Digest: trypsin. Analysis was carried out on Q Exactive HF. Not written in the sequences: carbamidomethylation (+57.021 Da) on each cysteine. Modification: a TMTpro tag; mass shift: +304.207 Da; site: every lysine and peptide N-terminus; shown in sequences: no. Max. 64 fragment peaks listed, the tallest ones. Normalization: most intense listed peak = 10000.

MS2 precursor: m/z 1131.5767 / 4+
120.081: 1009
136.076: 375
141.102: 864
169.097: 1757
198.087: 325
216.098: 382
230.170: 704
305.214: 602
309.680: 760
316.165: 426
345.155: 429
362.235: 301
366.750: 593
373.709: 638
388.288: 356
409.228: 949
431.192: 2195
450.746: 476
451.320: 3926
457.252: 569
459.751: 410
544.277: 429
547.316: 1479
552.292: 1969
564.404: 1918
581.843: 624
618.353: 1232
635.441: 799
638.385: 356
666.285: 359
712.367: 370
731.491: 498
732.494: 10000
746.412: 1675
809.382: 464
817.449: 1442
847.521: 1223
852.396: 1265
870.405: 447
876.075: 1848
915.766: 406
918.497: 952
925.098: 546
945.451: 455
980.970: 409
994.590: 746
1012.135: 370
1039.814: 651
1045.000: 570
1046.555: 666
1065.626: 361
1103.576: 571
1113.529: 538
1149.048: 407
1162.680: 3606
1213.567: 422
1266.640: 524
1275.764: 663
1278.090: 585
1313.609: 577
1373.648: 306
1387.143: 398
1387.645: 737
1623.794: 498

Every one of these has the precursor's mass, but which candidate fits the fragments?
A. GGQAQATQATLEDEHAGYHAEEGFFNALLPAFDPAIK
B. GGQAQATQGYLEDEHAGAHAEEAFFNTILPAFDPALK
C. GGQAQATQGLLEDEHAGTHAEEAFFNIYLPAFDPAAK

The answer is B. Match counts for b and y ions: 19 for A, 36 for B and 9 for C.

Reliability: 99%
Annotated peaks: y4 732.494 | y1 451.320 | y8 1162.680 | int PAFD 431.192 | y2 564.404 | b23^3 876.075 | int PA 169.097 | b5 746.412 | b3 547.316 | b6 817.449 | b22^3 852.396 | b4 618.353 | y5 847.521 | imm(F) 120.081 | b7 918.497 | int PA-28 141.102 | y3 635.441 | y6 994.590 | b24^2 iso1 1387.645 | b8 1046.555 | y9 1275.764 | y8^2 581.843 | cleaved tag 305.214 | y4^2 366.750 | b22^2 1278.090 | b23^2 1313.609 | b9 1103.576 | b18^2 1045.000 | b24^3 925.098 | b19^2 1113.529 | b10 1266.640 | b13 1623.794 | b21^3 809.382 | b15^2 945.451 | int PAF 316.165 | b21^2 1213.567 | b16^2 980.970 | b20^2 1149.048 | b24^2 1387.143 | int NT 216.098 | imm(Y) 136.076 | b26^3 1012.135 | y7 1065.626 | y9^2 638.385 | int NT-18 198.087 | b1 362.235